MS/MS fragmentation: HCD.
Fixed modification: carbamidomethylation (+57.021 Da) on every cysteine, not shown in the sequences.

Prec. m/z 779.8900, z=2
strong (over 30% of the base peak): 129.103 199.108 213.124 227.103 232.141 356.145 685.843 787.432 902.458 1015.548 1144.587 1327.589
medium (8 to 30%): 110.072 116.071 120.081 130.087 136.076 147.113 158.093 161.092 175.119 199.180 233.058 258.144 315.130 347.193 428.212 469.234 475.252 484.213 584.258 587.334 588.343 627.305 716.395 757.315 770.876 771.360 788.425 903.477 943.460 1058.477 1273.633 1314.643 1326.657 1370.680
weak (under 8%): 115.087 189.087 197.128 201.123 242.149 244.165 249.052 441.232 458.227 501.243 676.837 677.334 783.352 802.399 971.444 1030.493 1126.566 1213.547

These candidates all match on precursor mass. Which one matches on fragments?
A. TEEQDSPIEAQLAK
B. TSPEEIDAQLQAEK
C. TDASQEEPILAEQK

B - TSPEEIDAQLQAEK.

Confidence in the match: 0.99
Assigned peaks:
y1-H2O+: 129.103
y1-NH3+: 130.087
y1+: 147.113
a2+: 161.092
b2+: 189.087
a3+: 258.144
int(DAQ): 315.130
y3+: 347.193
int(PEE): 356.145
int(IDAQ): 428.212
y4-NH3+: 458.227
int(PEEI): 469.234
y4+: 475.252
int(PEEID): 584.258
y5+: 588.343
y12-H2O++: 676.837
y12-NH3++: 677.334
y12++: 685.843
y6+: 716.395
prec-H2O++: 770.876
y7+: 787.432
y8+: 902.458
y9+: 1015.548
y10-H2O+: 1126.566
y10+: 1144.587
y11+: 1273.633
y12+: 1370.680